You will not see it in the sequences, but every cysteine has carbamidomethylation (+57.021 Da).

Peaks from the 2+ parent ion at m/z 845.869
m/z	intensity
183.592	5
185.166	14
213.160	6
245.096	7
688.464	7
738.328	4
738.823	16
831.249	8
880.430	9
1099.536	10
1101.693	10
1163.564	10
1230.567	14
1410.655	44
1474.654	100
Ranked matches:
  SEPM[+15.9949]LNDTESYFNK (confidence 0.60)
  other (confidence 0.40)
Marked peaks:
y12 1474.65
y12-CH4SO 1410.66
y10 1230.57
int(PM[+15.9949]) 245.10

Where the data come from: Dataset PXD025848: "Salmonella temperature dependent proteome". The origin of the sample is Salmonella enterica subsp. enterica serovar Typhimurium str. 14028S. Sample conditions: strain: 14028s (NCTC 12023); genotype: wild type; material: whole cell lysate; treatment: growth temperature 20 °C; medium: LB medium. The digestion used trypsin. Measured on Q Exactive.